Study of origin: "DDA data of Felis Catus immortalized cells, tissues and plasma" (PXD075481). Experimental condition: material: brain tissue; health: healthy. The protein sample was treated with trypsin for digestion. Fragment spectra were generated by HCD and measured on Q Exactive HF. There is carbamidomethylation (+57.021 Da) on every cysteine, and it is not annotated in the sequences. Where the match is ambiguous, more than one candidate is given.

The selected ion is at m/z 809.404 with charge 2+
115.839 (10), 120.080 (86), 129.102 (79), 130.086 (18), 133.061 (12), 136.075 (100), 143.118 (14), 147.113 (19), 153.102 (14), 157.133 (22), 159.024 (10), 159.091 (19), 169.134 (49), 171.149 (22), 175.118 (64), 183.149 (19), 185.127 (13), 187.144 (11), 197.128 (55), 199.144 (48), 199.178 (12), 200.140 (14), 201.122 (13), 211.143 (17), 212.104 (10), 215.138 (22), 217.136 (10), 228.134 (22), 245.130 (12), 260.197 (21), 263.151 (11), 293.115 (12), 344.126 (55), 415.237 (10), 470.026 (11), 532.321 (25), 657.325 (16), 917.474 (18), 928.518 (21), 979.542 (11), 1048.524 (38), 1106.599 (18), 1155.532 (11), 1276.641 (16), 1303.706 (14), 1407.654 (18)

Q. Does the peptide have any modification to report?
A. No.

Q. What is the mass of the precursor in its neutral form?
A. With 1.00728 as the proton mass, (m/z − 1.00728) × 2 = 1616.793 Da.

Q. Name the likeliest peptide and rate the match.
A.
#1 IPMDIMEQQPFLR, high

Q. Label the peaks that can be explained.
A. 175.118 -> y1; 532.321 -> y4; 917.474 -> y7; 1048.524 -> y8; 1276.641 -> y10; 1407.654 -> y11; 211.143 -> b2; 183.149 -> a2; 344.126 -> int(PMD); 120.080 -> imm F

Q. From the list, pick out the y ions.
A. y1, y4, y7, y8, y10 and y11.